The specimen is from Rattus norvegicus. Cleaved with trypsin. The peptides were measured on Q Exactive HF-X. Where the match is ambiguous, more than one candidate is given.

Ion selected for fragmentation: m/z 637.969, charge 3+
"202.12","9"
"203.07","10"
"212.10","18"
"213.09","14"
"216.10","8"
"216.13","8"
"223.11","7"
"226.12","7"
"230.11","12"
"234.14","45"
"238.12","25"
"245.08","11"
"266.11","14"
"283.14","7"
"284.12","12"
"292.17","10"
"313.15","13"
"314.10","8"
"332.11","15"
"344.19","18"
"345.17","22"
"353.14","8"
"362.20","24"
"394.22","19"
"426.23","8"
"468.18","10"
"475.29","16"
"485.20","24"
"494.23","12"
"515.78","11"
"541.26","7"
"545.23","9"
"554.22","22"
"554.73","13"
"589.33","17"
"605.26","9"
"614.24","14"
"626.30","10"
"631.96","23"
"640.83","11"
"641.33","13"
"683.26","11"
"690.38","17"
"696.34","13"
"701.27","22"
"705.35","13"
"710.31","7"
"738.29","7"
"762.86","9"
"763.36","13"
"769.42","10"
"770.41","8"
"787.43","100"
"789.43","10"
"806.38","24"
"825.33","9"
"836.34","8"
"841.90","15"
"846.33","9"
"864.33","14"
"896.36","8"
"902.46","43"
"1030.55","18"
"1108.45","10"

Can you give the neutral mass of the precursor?
That works out to 1910.885 Da: (m/z − 1.00728) × 3.

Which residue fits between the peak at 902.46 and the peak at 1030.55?
With a residue mass of 128.09, lysine (K) matches the gap of 128.09.

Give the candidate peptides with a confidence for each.
* QTASDESYKDPTNIQSK (99%)

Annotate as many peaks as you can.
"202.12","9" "a2"
"203.07","10" "?"
"212.10","18" "b2-H2O"
"213.09","14" "b2-NH3"
"216.10","8" "internal TN"
"216.13","8" "?"
"223.11","7" "?"
"226.12","7" "?"
"230.11","12" "b2"
"234.14","45" "?"
"238.12","25" "?"
"245.08","11" "?"
"266.11","14" "?"
"283.14","7" "b3-H2O"
"284.12","12" "b3-NH3"
"292.17","10" "?"
"313.15","13" "internal PTN"
"314.10","8" "internal SDE-H2O"
"332.11","15" "internal SDE"
"344.19","18" "y3-H2O"
"345.17","22" "?"
"353.14","8" "?"
"362.20","24" "y3"
"394.22","19" "y7++"
"426.23","8" "?"
"468.18","10" "?"
"475.29","16" "y4"
"485.20","24" "b5-H2O"
"494.23","12" "?"
"515.78","11" "y9++"
"541.26","7" "?"
"545.23","9" "?"
"554.22","22" "?"
"554.73","13" "b10-NH3++"
"589.33","17" "y5"
"605.26","9" "?"
"614.24","14" "b6-H2O"
"626.30","10" "?"
"631.96","23" "precursor-H2O+++"
"640.83","11" "y11++"
"641.33","13" "internal PTNIQS"
"683.26","11" "?"
"690.38","17" "y6"
"696.34","13" "y12-H2O++"
"701.27","22" "b7-H2O"
"705.35","13" "y12++"
"710.31","7" "b13-H2O++"
"738.29","7" "?"
"762.86","9" "y13++"
"763.36","13" "y13++ isotope"
"769.42","10" "y7-H2O"
"770.41","8" "y7-NH3"
"787.43","100" "y7"
"789.43","10" "?"
"806.38","24" "y14++"
"825.33","9" "?"
"836.34","8" "?"
"841.90","15" "y15++"
"846.33","9" "?"
"864.33","14" "b8-H2O"
"896.36","8" "?"
"902.46","43" "y8"
"1030.55","18" "y9"
"1108.45","10" "b10-NH3"

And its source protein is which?
Spectrin alpha chain, non-erythrocytic 1 (Sptan1, P16086), residues 1572 to 1588 (other genes whose proteins hold it: 1).

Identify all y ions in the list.
y3, y4, y5, y6, y7, y8, y9, y11, y12, y13, y14 and y15.

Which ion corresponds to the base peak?
For m/z 787.43, the assignment is y7: the last 7 residues (PTNIQSK), charge 1+.

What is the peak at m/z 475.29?
At m/z 475.29 the ion is y4, which denotes the last 4 residues (IQSK), charge 1+.